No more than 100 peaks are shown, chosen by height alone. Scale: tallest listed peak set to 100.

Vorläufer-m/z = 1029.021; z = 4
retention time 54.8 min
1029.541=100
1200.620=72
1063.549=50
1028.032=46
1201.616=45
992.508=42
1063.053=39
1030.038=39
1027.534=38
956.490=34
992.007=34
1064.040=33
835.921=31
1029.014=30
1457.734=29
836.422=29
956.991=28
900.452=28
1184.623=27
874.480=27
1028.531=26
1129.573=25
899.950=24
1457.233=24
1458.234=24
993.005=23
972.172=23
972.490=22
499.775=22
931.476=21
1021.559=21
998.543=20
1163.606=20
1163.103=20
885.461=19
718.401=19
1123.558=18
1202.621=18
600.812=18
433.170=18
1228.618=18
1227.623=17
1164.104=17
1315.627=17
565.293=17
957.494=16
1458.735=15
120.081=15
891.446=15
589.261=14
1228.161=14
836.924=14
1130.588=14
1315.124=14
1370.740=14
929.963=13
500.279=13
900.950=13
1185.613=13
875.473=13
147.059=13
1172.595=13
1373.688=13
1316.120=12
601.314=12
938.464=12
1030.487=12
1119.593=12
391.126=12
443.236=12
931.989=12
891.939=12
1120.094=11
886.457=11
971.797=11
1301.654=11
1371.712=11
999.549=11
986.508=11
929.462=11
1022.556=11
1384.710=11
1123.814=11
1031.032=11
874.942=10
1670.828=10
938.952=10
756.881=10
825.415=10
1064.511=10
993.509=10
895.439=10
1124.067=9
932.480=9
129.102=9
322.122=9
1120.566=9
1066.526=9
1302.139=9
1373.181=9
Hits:
  PFQNRIEIMAPAGSFESLAAALQGGADSVYFGVGKLNMR [99%]
PTMs: none; Elemental formula: C183H286N50O54S2; Monoisotopic mass: 4112.0612 Da; Bonds covered: 19 of 38; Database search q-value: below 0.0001; Protein: Peptidase U32 (Amuc_1288, B2URM8); Organism: Akkermansia muciniphila
Fragment annotation: 120.08: F immonium, 443.24: b7 2+, 499.78: b8 2+, 500.28: b8 2+ isotope, 565.29: b9 2+, 589.26: internal PAGSFE, 600.81: b10 2+, 601.31: b10 2+ isotope, 718.40: y6, 756.88: b14 2+, 835.92: y16 2+, 836.42: y16 2+ isotope, 836.92: y16 2+ 2nd isotope, 874.48: y8, 885.46: b7, 886.46: b7 isotope, 891.45: y17-NH3 2+, 899.95: y17 2+, 900.45: y17 2+ isotope, 900.95: y17 2+ 2nd isotope, 929.46: b17-H2O 2+, 929.96: b17-H2O 2+ isotope, 938.46: b17 2+, 956.49: y18 2+, 956.99: y18 2+ isotope, 957.49: y18 2+ 2nd isotope, 992.01: y19 2+, 992.51: y19 2+ isotope, 993.01: y19 2+ 2nd isotope, 993.51: y19 2+ 3rd isotope, 998.54: b8, 999.55: b8 isotope, 1021.56: y9, 1022.56: y9 isotope, 1063.05: y21 2+, 1063.55: y21 2+ isotope, 1119.59: y22 2+, 1120.09: y22 2+ isotope, 1129.57: b9, 1163.10: y23 2+, 1163.61: y23 2+ isotope, 1164.10: y23 2+ 2nd isotope, 1184.62: y10, 1200.62: b10, 1201.62: b10 isotope, 1202.62: b10 2nd isotope, 1227.62: y24 2+, 1370.74: y12, 1373.18: y27 2+, 1373.69: y27 2+ isotope, 1457.23: y29 2+, 1457.73: y29 2+ isotope, 1458.23: y29 2+ 2nd isotope, 1458.74: y29 2+ 3rd isotope, 1670.83: y16

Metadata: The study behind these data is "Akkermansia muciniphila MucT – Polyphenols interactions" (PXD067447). In terms of species, the sample is from Akkermansia muciniphila ATCC BAA-835. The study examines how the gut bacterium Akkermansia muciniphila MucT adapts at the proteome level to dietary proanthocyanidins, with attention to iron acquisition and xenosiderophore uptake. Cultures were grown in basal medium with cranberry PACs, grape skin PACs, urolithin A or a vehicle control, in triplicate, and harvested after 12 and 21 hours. Sample details: strain: MucT (ATCC BAA-835); material: cells; medium: basal medium; treatment: vehicle control; time: 12 h. Cleaved with trypsin. Fragmentation: HCD; instrument: Orbitrap Exploris 480.